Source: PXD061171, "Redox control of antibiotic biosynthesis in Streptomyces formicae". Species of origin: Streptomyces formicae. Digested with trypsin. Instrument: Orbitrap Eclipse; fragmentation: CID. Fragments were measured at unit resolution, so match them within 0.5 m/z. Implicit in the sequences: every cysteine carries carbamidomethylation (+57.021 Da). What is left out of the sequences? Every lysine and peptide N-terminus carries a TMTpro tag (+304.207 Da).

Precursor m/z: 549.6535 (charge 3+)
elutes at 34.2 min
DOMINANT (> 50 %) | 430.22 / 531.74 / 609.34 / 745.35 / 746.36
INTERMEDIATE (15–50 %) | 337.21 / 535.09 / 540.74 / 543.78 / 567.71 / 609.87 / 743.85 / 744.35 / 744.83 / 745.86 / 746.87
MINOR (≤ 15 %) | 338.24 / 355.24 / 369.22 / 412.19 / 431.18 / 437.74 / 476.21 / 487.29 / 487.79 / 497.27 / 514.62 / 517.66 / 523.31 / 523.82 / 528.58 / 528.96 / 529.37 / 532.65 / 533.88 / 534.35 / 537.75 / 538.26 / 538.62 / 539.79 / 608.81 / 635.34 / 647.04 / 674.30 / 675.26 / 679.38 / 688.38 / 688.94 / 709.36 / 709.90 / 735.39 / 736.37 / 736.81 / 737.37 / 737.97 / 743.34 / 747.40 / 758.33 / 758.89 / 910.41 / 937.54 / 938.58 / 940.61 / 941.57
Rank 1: KHVEDGTPR
Match confidence: 0.95
Modifications: only the fixed ones
Molecular formula: C59[13C]14H121N17[15N]4O21
Bond coverage: 5 of 8
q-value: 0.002
Measured neutral mass: 1645.939 Da
Residues whose order the peaks leave open: E4-D5, G6-T7, P8-R9
Peak assignments: b5^2+ 609.34, y4 430.22, parent-H2O^3+ 543.78, b1^2+ 369.22, b3^2+ 487.29, b2^2+ 437.74, b7^2+ 688.38, y4 iso1 431.18, b7-H2O^2+ 679.38, y6 674.30, y8 910.41, y3-H2O 355.24, y6 iso1 675.26